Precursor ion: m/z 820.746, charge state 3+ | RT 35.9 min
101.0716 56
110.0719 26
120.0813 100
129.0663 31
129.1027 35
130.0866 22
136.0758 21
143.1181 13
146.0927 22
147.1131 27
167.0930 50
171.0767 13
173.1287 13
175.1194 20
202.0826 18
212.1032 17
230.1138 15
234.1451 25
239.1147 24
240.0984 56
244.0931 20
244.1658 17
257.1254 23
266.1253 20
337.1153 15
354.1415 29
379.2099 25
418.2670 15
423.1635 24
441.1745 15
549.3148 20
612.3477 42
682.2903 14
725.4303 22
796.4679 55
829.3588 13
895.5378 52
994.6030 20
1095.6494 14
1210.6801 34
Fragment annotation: [(101.0716, "a1"), (110.0719, "immonium H"), (120.0813, "immonium F"), (129.1027, "y1-H2O"), (130.0866, "y1-NH3"), (147.1131, "y1"), (202.0826, "internal-NS"), (212.1032, "internal-TQ-H2O"), (230.1138, "internal-TQ"), (234.1451, "y2"), (239.1147, "b2-H2O"), (240.0984, "b2-NH3"), (244.0931, "internal-QD"), (257.1254, "b2"), (266.1253, "internal-H(cam)A"), (354.1415, "b3-NH3"), (379.2099, "internal-ALH(cam)"), (418.2670, "y4"), (441.1745, "b4-NH3"), (612.3477, "y5"), (682.2903, "b7-H2O"), (725.4303, "y6"), (796.4679, "y7"), (829.3588, "b8-H2O"), (895.5378, "y8"), (994.6030, "y9"), (1095.6494, "y10"), (1210.6801, "y11")]
Peptide candidates: {"QQNSQGGFSSTQDTVVALH(cam)ALSK": "90%"}
Mods: carbamidomethylation on H19
Formula: C103H166N32O38
Calculated monoisotopic mass: 2459.2041 Da
Bonds covered: 11 of 22
Species: Equus caballus
Residues whose order the peaks leave open: N3-Q12, A20-L21

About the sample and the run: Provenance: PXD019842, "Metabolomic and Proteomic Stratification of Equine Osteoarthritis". Sample source (organism): Equus caballus. The sample: material: synovial fluid; extract: native (no depletion). Proteolysis was carried out with trypsin. The peptides were measured on Q Exactive.